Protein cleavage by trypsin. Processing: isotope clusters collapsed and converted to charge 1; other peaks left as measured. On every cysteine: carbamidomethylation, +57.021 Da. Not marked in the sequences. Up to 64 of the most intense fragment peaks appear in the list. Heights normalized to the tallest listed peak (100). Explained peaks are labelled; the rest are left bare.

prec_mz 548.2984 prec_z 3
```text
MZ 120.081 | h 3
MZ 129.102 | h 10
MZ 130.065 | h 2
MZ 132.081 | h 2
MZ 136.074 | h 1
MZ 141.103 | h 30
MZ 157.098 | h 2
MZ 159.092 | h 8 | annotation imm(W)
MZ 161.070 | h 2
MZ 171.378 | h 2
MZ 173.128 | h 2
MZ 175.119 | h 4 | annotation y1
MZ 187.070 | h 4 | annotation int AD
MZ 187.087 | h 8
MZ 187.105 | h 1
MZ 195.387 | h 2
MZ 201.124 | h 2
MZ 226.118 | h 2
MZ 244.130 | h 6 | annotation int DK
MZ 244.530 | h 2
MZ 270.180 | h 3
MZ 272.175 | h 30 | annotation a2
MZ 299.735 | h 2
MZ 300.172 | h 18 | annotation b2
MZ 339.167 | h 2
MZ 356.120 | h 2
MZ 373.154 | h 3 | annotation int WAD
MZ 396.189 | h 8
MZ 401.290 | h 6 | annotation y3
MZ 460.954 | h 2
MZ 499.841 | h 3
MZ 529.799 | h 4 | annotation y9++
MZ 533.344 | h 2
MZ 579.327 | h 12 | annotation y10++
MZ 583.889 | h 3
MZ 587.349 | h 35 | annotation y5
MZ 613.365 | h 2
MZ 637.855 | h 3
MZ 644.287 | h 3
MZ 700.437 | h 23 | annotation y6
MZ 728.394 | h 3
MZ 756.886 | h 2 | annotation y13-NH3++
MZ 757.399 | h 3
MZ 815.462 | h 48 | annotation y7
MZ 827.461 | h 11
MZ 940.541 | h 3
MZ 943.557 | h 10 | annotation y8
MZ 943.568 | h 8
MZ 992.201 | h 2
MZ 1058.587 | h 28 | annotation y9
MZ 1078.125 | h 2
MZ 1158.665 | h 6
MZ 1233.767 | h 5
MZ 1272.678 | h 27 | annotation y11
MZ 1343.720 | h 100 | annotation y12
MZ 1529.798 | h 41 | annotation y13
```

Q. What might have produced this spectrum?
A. LWADVDKDIGELLR
P(correct): 99%

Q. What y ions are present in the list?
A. y1, y3, y5, y6, y7, y8, y9, y10, y11, y12 and y13.

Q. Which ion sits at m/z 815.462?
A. m/z 815.462 = y7; the last 7 residues (DIGELLR), charge 1+.

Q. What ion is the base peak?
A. m/z 1343.720 is labelled y12, which refers to the last 12 residues (ADVDKDIGELLR), charge 1+.

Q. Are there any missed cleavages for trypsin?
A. 1; cleavage was missed after K7.